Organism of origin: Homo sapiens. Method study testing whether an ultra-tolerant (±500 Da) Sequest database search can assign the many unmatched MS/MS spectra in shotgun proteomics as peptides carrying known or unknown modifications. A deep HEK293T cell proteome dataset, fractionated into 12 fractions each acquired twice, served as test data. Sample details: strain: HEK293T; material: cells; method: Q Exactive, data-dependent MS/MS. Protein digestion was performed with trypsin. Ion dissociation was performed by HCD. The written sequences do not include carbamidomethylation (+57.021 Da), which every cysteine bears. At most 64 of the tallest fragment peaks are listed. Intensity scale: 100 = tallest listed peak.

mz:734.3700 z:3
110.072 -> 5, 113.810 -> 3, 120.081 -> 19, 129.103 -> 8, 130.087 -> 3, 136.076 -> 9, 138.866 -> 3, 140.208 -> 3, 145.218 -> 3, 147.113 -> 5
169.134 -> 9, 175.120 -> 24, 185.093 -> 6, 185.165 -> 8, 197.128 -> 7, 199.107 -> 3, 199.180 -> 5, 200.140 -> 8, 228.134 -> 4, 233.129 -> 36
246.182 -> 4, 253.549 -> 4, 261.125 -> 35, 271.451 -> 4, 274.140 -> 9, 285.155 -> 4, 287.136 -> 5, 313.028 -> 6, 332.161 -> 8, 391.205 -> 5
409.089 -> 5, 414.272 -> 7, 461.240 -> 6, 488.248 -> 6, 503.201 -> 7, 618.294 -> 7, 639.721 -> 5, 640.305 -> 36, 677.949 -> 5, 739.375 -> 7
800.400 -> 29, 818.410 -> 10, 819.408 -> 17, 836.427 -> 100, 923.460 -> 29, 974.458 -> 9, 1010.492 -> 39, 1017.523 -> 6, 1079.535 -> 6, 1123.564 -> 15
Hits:
- M[Oxidation]LAQSALSPYLSSPVSSYQR (prob. 99%)
Elemental formula: C96H153N25O32S | Error: +2.2 ppm | Organism: Homo sapiens | Observed mass: 2200.088 Da | Order not shown by the fragments: M1-L2, Q4-A6, L7-S8, P9-Y10, S16-Q19
Matched peaks:
y7: 836.427
y9: 1010.492
a2: 233.129
y5: 640.305
b2: 261.125
b8-H2O: 800.400
y8: 923.460
y1: 175.120
y7-NH3: 819.408
y10: 1123.564
b8: 818.410
int. VSS: 274.140
imm. Y: 136.076
b3: 332.161
y6: 739.375
b2-CH4SO: 197.128
b6: 618.294
int. LSPY: 461.240
int. SP: 185.093
int. AQS: 287.136